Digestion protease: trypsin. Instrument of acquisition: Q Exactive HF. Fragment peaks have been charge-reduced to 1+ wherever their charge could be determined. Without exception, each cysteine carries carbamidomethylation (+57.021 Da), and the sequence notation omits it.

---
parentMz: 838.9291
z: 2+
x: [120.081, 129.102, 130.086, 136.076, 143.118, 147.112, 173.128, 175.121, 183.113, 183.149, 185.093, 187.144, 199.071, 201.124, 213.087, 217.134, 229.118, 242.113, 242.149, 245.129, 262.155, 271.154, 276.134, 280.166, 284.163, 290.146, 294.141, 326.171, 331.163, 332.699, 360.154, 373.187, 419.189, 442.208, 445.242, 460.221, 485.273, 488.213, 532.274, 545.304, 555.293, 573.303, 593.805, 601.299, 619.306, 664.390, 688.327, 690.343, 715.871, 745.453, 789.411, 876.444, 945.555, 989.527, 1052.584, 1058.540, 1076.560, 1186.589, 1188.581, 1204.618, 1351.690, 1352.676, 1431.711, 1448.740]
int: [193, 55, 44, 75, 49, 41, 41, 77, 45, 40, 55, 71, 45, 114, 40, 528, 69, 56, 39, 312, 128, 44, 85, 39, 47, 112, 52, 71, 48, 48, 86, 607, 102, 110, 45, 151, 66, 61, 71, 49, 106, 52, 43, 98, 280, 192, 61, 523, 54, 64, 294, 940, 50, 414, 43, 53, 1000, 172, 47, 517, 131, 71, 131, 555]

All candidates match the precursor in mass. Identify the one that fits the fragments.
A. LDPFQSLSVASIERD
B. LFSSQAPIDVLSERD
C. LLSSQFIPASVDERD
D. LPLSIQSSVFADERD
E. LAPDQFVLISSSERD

The answer is A.

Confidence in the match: 0.99
What each peak is: 290.146 y2+, 419.189 y3+, 532.274 y4+, 619.306 y5+, 690.343 y6+, 789.411 y7+, 876.444 y8+, 989.527 y9+, 1076.560 y10+, 1204.618 y11+, 1351.690 y12+, 1448.740 y13+, 229.118 b2+, 326.171 b3+, 601.299 b5+, 688.327 b6+, 593.805 y11-H2O++, 1431.711 y13-NH3+, 715.871 y13-H2O++, 201.124 a2+, 573.303 a5+, 185.093 int(DP-CO), 213.087 int(DP), 217.134 int(PF-CO), 245.129 int(PF), 276.134 int(FQ), 360.154 int(DPF), 373.187 int(PFQ), 460.221 int(PFQS), 488.213 int(DPFQ), 120.081 Imm-F